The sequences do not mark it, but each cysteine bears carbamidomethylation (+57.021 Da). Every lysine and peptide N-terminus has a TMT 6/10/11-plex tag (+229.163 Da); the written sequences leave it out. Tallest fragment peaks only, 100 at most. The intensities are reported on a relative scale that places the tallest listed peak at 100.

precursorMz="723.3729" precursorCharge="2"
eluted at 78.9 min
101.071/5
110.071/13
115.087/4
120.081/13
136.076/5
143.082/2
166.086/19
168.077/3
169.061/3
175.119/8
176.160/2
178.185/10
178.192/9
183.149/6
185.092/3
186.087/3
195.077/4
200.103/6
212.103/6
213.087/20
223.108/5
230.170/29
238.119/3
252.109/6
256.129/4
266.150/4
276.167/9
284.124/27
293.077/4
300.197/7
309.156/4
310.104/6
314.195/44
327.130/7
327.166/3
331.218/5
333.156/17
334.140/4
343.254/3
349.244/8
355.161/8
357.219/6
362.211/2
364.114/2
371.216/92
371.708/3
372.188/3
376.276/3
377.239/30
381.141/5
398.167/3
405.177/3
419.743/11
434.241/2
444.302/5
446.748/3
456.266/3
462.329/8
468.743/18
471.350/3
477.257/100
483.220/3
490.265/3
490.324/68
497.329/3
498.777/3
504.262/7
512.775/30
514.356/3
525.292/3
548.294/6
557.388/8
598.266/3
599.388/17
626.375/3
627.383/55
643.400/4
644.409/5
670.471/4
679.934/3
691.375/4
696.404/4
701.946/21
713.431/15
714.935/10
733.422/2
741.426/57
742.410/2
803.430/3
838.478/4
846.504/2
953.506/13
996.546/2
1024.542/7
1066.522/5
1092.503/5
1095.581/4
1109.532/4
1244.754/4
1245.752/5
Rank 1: FLHNPDAAQGF [0.99]
Modifications: only the fixed ones; Precursor mass error: +0.7 ppm; Bonds covered: 10 of 10; Protein's organism: Homo sapiens; Termini: one end was not made by the enzyme
Peak identities: imm(Q) 101.071, imm(H) 110.071, int. AA-CO 115.087, imm(F) 120.081, int. AA 143.082, y1 166.086, int. PD-CO 185.092, int. QG 186.087, int. AQ 200.103, int. NP 212.103, int. PD 213.087, y2 223.108, cleaved tag 230.170, int. HN 252.109, int. PDA 284.124, int. NPD 327.130, y3-H2O 333.156, y3-NH3 334.140, a1 349.244, int. PDAA 355.161, b1 377.239, int. NPDA 398.167, y4-NH3 405.177, b5(2+) 419.743, a2 462.329, b6-NH3(2+) 468.743, b6(2+) 477.257, int. PDAAQ 483.220, b2 490.324, b7-NH3(2+) 504.262, b7(2+) 512.775, b8(2+) 548.294, a3 599.388, b3 627.383, a4 713.431, b4 741.426, b5 838.478, b6 953.506, a7 996.546, b7 1024.542, b8 1095.581

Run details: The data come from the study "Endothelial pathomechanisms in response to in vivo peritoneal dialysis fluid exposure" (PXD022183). In terms of species, the sample is from Homo sapiens. The study examines how exposure to conventional glucose-based peritoneal dialysis fluid changes the proteome of peritoneal vascular endothelium. Omental arterioles were micro-dissected from biopsies of children on peritoneal dialysis and of age-matched controls with normal renal function, then compared by TMT multiplexed proteomics; a parallel in vitro endothelial cell model tested dialysis fluid with and without alanyl-glutamine. Protein cleavage by trypsin. Instrument and fragmentation method: Q Exactive, HCD.